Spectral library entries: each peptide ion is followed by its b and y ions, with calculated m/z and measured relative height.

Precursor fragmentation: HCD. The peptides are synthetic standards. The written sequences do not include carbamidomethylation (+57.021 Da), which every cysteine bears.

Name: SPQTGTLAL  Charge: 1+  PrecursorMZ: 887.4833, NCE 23
313.151  4 (b3)
414.198  19 (b4)
471.220  12 (b5)
572.267  34 (b6)
575.340  20 (y6)
685.352  92 (b7)
703.398  15 (y7)
756.389  100 (b8)
800.451  5 (y8)

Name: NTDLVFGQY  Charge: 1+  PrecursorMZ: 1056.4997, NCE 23
216.098  6 (b2)
310.140  7 (y2)
331.125  14 (b3)
367.161  6 (y3)
444.209  62 (b4)
514.230  58 (y4)
543.277  100 (b5)
613.298  28 (y5)
690.346  57 (b6)
726.382  7 (y6)
747.367  19 (b7)
841.409  6 (y7)
875.426  51 (b8)
942.457  2 (y8)

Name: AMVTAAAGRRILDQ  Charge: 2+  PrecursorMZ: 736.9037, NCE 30
147.076  9 (y1)
203.085  7 (b2)
262.103  3 (y2)
302.153  3 (b3)
375.187  1 (y3)
403.201  2 (b4)
474.238  1 (b5)
488.271  1 (y4)
493.272  3 (b10++)
535.807  2 (y10++)
545.275  2 (b6)
549.814  2 (b11++)
586.331  2 (y11++)
606.356  3 (b12++)
635.865  2 (y12++)
644.373  1 (y5)
663.869  100 (b13++)
701.385  1 (y13++)
829.435  1 (b9)

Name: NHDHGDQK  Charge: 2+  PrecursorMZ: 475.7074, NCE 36
147.113  100 (y1)
224.114  17 (y4++)
252.109  91 (b2)
252.601  6 (b4++)
275.171  37 (y2)
338.625  10 (b6++)
367.136  36 (b3)
390.198  9 (y3)
447.220  29 (y4)
504.195  8 (b4)
584.279  56 (y5)
676.243  45 (b6)
699.306  25 (y6)

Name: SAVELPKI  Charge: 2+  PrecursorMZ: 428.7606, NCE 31
132.102  73 (y1)
159.076  25 (b2)
258.145  26 (b3)
260.197  25 (y2)
349.726  17 (y6++)
357.250  100 (y3)
387.187  13 (b4)
470.334  23 (y4)
500.271  32 (b5)
599.376  19 (y5)
698.445  27 (y6)

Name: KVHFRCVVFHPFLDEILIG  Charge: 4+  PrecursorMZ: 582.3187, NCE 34
189.123  62 (y2)
228.171  2 (b2)
302.207  2 (y3)
518.943  8 (b12+++)
556.638  6 (b13+++)
587.321  3 (b9++)
594.980  40 (b14+++)
637.994  58 (b15+++)
655.851  29 (b10++)
675.689  5 (b16+++)
700.368  2 (y17+++)
700.385  2 (y12++)
713.384  2 (b17+++)
777.911  11 (b12++)
828.430  3 (b6)
834.453  11 (b13++)
891.967  30 (b14++)
956.488  100 (b15++)
1013.030  27 (b16++)
1026.567  2 (b8)
1173.635  4 (b9)
1310.694  6 (b10)

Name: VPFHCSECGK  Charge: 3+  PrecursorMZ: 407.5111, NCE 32
147.113  10 (y1)
197.128  3 (b2)
204.134  18 (y2)
364.165  35 (y3)
370.639  6 (y6++)
439.168  100 (y7++)
493.208  10 (y4)
512.702  39 (y8++)
561.229  33 (y9++)
580.240  32 (y5)
740.270  68 (y6)
877.329  33 (y7)
1024.397  9 (y8)